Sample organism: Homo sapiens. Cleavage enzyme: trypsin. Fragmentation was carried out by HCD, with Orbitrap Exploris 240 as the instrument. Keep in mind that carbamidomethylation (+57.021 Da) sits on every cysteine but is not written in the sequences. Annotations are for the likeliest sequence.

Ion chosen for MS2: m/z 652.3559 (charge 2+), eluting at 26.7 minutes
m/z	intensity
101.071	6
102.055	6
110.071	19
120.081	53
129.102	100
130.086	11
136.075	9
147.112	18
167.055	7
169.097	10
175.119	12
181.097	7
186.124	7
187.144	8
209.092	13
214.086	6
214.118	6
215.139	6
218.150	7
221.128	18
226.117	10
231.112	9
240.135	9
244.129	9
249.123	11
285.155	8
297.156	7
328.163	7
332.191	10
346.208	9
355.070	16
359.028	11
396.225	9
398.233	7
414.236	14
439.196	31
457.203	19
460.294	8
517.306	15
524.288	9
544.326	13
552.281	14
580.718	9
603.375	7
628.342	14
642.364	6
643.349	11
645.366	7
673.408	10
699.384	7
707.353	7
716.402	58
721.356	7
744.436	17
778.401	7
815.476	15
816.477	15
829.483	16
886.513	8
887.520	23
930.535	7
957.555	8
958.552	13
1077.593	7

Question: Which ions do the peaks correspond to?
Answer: y(1) at 147.11 | y(3) at 332.19 | y(5) at 517.31 | y(6) at 645.37 | y(7) at 716.40 | y(8) at 829.48 | y(9) at 930.54 | y(10) at 1077.59 | y(1)-H2O at 129.10 | y(1)-NH3 at 130.09 | y(6)-NH3 at 628.34 | y(7)-NH3 at 699.38 | b(2)-H2O at 209.09 | b(4)-H2O at 457.20 | a(1) at 102.06 | precursor-H2O^2 at 643.35 | int(TIAQ) at 414.24 | immonium Q at 101.07 | immonium F at 120.08

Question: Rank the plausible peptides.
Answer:
- EPFTIAQGKGQK: 99%

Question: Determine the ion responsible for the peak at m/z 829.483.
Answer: The signal at m/z 829.483 is annotated y(8): the last 8 residues (IAQGKGQK), charge 1+.

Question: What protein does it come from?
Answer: Protein DEK (DEK, P35659), residues 76 to 87.

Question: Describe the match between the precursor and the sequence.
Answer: The calculated value is m/z 652.3539, and the resulting error is +3.1 ppm.